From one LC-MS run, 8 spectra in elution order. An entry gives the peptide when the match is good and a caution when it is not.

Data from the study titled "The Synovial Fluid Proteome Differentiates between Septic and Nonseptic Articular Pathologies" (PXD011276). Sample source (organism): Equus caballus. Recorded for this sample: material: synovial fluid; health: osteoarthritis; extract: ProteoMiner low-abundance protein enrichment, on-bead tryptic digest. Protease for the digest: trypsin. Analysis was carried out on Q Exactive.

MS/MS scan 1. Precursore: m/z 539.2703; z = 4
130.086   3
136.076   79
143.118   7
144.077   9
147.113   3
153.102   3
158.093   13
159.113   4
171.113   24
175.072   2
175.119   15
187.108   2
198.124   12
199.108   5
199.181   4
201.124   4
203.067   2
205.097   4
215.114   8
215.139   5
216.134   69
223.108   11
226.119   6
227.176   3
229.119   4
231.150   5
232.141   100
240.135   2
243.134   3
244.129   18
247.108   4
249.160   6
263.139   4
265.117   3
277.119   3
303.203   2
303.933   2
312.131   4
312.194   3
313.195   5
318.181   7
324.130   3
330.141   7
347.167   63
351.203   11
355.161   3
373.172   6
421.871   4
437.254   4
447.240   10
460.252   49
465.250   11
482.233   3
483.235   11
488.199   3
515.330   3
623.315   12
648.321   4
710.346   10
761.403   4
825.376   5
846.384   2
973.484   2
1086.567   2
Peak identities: {"imm. Y": 136.076, "y1-NH3": 158.093, "DS-CO internal": 175.072, "y1": 175.119, "LL-CO internal": 199.181, "VE-CO internal": 201.124, "DS internal": 203.067, "y2-NH3": 215.114, "EL-CO internal": 215.139, "a2": 216.134, "b2-H2O": 226.119, "LL internal": 227.176, "VE internal": 229.119, "y2": 232.141, "EL internal": 243.134, "b2": 244.129, "y3-NH3": 330.141, "y3": 347.167, "b3-H2O": 355.161, "b3": 373.172, "y4": 460.252, "b4": 488.199, "y5": 623.315, "y6": 710.346, "y7": 825.376, "b7": 846.384}
First choice: [Carbamidomethyl]-SVEDKTEKELLDSYIDGR [0.75]
Measured neutral mass: 2153.052 Da

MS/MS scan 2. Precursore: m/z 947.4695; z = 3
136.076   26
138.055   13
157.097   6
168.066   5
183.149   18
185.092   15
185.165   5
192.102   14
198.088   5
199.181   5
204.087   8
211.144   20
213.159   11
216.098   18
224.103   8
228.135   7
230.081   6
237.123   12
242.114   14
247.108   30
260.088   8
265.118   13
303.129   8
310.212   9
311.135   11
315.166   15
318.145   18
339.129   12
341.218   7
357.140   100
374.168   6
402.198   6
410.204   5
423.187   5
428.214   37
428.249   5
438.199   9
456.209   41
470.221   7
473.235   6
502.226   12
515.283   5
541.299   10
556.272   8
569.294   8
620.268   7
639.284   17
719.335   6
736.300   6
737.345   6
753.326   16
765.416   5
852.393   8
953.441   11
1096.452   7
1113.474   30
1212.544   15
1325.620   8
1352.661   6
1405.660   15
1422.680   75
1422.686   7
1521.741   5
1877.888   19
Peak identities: {"imm. Y": 136.076, "PS-CO internal": 157.097, "LP-CO internal": 183.149, "PS internal": 185.092, "VL-CO internal": 185.165, "SQ-H2O internal": 198.088, "LP internal": 211.144, "VL internal": 213.159, "SQ internal": 216.098, "PSG-H2O internal": 224.103, "QV internal": 228.135, "a2": 237.123, "PSG internal": 242.114, "b2-H2O": 247.108, "SGD internal": 260.088, "b2": 265.118, "SSQ internal": 303.129, "VPL internal": 310.212, "SQV internal": 315.166, "b3-H2O": 318.145, "QVL internal": 341.218, "PSGD internal": 357.140, "ASSQ internal": 374.168, "SSQV internal": 402.198, "b4": 423.187, "SQVL internal": 428.249, "PSGDV internal": 456.209, "y5": 502.226, "b6-H2O": 620.268, "y6": 639.284, "b7-H2O": 719.335, "y7-NH3": 736.300, "b7": 737.345, "y7": 753.326, "y8": 852.393, "y9": 953.441, "y10-NH3": 1096.452, "y10": 1113.474, "y11": 1212.544, "y12": 1325.620, "y13-NH3": 1405.660, "y13": 1422.680, "y14": 1521.741, "y18": 1877.888}
First choice: YTASSQVLLPSGDVPLVC[Carbamidomethyl]TVNHSN[Ammonia-loss]GNK [0.35]; else YTASSQVLLPSGDVPLVC[Carbamidomethyl]TVNHSNGN[Ammonia-loss]K [0.35]
Measured neutral mass: 2839.387 Da

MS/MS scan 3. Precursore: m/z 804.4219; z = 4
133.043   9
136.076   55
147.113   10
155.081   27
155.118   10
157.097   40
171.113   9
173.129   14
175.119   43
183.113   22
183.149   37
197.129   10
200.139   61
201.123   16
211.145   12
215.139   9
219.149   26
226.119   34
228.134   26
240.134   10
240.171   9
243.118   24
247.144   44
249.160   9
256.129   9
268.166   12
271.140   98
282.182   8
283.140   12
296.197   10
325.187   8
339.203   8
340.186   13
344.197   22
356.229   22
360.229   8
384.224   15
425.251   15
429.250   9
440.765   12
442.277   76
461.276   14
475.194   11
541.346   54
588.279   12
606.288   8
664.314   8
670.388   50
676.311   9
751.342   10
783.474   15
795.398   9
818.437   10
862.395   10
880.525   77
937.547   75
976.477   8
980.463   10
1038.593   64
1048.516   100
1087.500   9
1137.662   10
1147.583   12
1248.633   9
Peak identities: {"imm. Y": 136.076, "GP internal": 155.081, "b2": 157.097, "IG internal": 171.113, "VT-CO internal": 173.129, "y1": 175.119, "VT-H2O internal": 183.113, "PI-CO internal": 183.149, "VP internal": 197.129, "NI-CO internal": 200.139, "VT internal": 201.123, "PI internal": 211.145, "PQ internal": 226.119, "NI internal": 228.134, "PSA internal": 256.129, "GPI internal": 268.166, "b3": 271.140, "GPQ internal": 283.140, "VPV internal": 296.197, "PQV internal": 325.187, "PIE internal": 340.186, "a4": 356.229, "b4": 384.224, "y4-NH3": 425.251, "y8²⁺": 440.765, "y4": 442.277, "y5": 541.346, "y6": 670.388, "y7": 783.474, "y8": 880.525, "y9": 937.547, "y10": 1038.593, "y11": 1137.662}
First choice: GVNIGGAGSYIYEKPSAEGPQVTGPIEVPVAR as its M+2 isotope [0.90]
Elemental formula: C143H226N38O46
Calculated mass: 3211.6513 Da
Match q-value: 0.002
Protein: Cysteine-rich protein 2 (CRIP2, A0A9L0SV04)
Organism: Equus caballus
Measured neutral mass: 3213.658 Da (M+2 peak)

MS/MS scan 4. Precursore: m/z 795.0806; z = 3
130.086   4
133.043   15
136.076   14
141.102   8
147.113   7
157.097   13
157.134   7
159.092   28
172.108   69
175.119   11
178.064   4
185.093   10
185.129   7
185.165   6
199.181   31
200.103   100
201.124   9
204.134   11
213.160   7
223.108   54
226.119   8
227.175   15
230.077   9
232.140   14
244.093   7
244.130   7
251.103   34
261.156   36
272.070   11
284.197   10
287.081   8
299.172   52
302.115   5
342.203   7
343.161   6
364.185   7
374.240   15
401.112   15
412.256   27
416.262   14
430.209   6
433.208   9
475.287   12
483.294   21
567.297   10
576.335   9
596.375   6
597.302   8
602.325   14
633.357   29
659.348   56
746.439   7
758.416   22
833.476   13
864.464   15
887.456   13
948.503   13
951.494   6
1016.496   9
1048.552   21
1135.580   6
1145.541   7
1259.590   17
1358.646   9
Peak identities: {"VG internal": 157.097, "LA-CO internal": 157.134, "imm. W": 159.092, "a2": 172.108, "y1": 175.119, "LA internal": 185.129, "VL-CO internal": 185.165, "b2": 200.103, "VL internal": 213.160, "y2": 232.140, "NE internal": 244.093, "DK internal": 244.130, "AVL internal": 284.197, "b3": 299.172, "WD internal": 302.115, "VNE internal": 343.161, "b4": 412.256, "y4": 416.262, "WDK internal": 430.209, "b5": 483.294, "b6": 596.375, "y6": 602.325, "y7": 659.348, "y8": 758.416, "y9": 887.456, "y10": 1016.496, "y11": 1145.541, "y12": 1259.590, "y13": 1358.646}
First choice: [Carbamidomethyl]-AAVLALWDKVNEEEVGGEALGR [0.75]
Measured neutral mass: 2382.220 Da

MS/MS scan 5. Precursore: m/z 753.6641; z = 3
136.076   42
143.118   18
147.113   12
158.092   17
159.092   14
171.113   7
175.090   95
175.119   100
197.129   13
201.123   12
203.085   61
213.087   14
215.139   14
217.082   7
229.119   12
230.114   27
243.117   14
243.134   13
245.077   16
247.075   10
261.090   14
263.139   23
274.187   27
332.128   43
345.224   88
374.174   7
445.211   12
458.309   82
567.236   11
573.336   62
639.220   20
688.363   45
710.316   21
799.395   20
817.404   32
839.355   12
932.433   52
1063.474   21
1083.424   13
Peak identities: -
First choice: no peptide assigned
Measured neutral mass: 2257.970 Da

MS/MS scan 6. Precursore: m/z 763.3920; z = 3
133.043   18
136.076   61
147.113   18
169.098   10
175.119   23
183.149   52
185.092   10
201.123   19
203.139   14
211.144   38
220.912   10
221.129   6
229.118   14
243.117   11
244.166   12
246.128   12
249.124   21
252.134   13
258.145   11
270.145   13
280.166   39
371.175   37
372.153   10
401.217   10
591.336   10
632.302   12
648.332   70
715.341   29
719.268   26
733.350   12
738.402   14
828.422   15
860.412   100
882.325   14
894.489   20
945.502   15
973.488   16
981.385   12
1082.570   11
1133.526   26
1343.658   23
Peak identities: {"imm. C(cam)": 133.043, "b2": 169.098, "y1": 175.119, "PI-CO internal": 183.149, "LS internal": 201.123, "PI internal": 211.144, "TF-CO internal": 221.129, "TF internal": 249.124, "b3-H2O": 252.134, "SGL internal": 258.145, "b3": 270.145, "PIC[Carbamidomethyl] internal": 371.175, "b6": 632.302, "y6": 648.332, "b7-H2O": 715.341, "b7": 733.350, "b8-H2O": 828.422, "y8": 860.412, "b9": 945.502, "y9": 973.488, "y10": 1133.526, "y12": 1343.658}
First choice: PATFSQTIVPIC[Carbamidomethyl]LPDSGLSER [0.99]
Elemental formula: C100H162N26O33S
Calculated mass: 2287.1518 Da
Mass error: +1.0 ppm
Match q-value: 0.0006
Protein: Vitamin K-dependent protein C (PROC, Q28380)
Organism: Equus caballus
Measured neutral mass: 2287.154 Da

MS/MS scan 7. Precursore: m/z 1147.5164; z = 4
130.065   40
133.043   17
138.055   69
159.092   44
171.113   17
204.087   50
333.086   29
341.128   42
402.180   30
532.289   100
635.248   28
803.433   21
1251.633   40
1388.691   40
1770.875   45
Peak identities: {"imm. C(cam)": 133.043, "imm. W": 159.092, "GL internal": 171.113, "C[Carbamidomethyl]GD internal": 333.086, "b3": 402.180, "y4": 532.289, "PTC[Carbamidomethyl]FE internal": 635.248, "y7": 803.433, "y11": 1251.633, "y12": 1388.691, "y16": 1770.875}
First choice: IQC[Carbamidomethyl]VDGEWTTLPTC[Carbamidomethyl]FEEESTC[Carbamidomethyl]GDVPGLDHGYVELSAPPYR as its M+2 isotope [0.60]
Measured neutral mass: 4586.036 Da (M+2 peak)

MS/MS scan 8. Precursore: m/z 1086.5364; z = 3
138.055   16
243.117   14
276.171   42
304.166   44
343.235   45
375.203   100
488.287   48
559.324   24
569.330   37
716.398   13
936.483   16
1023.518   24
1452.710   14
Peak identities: {"a2": 276.171, "b2": 304.166, "y3": 343.235, "b3": 375.203, "b4": 488.287, "b5": 559.324, "y5": 569.330, "y6": 716.398, "y8": 936.483, "y9": 1023.518, "y13": 1452.710}
First choice: [Carbamidomethyl]-VFALAPGC[Carbamidomethyl]GTTSDSTVALGC[Carbamidomethyl]LVSGYFPEPVK [0.40]
Measured neutral mass: 3256.587 Da